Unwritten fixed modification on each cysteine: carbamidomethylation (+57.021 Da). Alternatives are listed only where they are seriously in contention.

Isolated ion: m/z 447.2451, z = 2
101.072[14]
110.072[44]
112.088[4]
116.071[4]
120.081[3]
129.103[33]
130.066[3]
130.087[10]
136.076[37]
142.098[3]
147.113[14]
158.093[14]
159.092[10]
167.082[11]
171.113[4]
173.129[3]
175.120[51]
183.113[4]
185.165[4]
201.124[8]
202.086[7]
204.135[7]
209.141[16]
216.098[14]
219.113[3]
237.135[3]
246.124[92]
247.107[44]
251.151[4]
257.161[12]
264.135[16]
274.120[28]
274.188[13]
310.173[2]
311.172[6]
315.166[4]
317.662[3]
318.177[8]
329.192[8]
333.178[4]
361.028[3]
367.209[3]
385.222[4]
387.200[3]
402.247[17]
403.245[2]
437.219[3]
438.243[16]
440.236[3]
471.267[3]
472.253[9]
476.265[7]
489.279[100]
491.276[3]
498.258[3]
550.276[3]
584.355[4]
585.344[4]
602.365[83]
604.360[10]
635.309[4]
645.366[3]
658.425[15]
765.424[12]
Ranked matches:
1) QYLSQVR, probability 99%
PTMs: none
Formula: C39H64N12O12
Theoretical neutral mass: 892.4767 Da
Error: -1.1 ppm
Intensity explained: 53%
Bonds covered: 6 of 6
Source protein: Actin-related protein 2/3 complex subunit 3 (NCU09572, Q7S4M8)
Location: 149-155
Taxon: Neurospora crassa
Precursor neutral mass: 892.476 Da
Assigned peaks: 175.120 [y1], 274.188 [y2], 402.247 [y3], 489.279 [y4], 602.365 [y5], 765.424 [y6], 158.093 [y1-NH3], 257.161 [y2-NH3], 385.222 [y3-NH3], 471.267 [y4-H2O], 472.253 [y4-NH3], 584.355 [y5-H2O], 274.120 [b2-H2O], 387.200 [b3-H2O], 101.072 [a1], 264.135 [a2], 438.243 [p-H2O 2+], 173.129 [int LS-CO], 183.113 [int LS-H2O], 201.124 [int LS], 216.098 [int SQ], 315.166 [int SQV], 112.088 [imm. R-NH3], 136.076 [imm. Y]

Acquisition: Organism(s): Neurospora crassa. Recorded for this sample: strain: FGSC 2489; genotype: wild type; medium: Vogel's salts, pre-grown on 2% sucrose; treatment: cellobiose; dose: 0.5%; time: 2 minute. The sample was digested using trypsin. The experiment used Q Exactive as its mass spectrometer.